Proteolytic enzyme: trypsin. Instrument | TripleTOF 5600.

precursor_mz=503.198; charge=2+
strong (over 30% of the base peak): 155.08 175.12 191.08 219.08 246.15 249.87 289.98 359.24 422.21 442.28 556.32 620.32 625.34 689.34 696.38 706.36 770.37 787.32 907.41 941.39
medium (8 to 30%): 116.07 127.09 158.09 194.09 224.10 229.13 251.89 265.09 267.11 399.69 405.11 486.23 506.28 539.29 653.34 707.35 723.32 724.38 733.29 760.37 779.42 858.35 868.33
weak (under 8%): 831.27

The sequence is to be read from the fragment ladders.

The precursor at m/z 503.198 with charge 2+ has a neutral mass of 1004.381 Da.

Series: y; read from: C-terminus; start: water plus a proton (19.018):
y1 175.12: +156.10 = R
y2 246.15: +71.03 = A
y3 359.24: +113.09 = L/I
y4 506.28: +147.04 = M(+15.99)
y5 620.32: +114.04 = N
y6 787.32: +167.00 = S(+79.97)
y7 858.35: +71.03 = A
Beyond the last y ion, up to the whole peptide (MH+): 147.04 = M(+15.99)

b series (read from the N-terminus; start 1.007, a proton):
b2 219.08: +218.07 = a gap consistent with A + M(+15.99), or M + S
b 831.27: +612.19 = a gap of unknown composition
Mass difference, last b ion to MH+ minus H2O: 156.11 = R

It matches M[+15.9949]AS[+79.9663]NM[+15.9949]LAR, which is 1004.382 Da by calculation. The masses do not tell L from I, so that choice is not read from the ladders.

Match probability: 99%
Ions assigned:
175.12	y1
246.15	y2
359.24	y3
506.28	y4
620.32	y5
787.32	y6
858.35	y7
219.08	b2
831.27	b7
158.09	y1-NH3
229.13	y2-NH3
442.28	y4-CH4SO
556.32	y5-CH4SO
689.34	y6-H3PO4
723.32	y6-CH4SO
760.37	y7-H3PO4
155.08	b2-CH4SO
733.29	b7-H3PO4
191.08	a2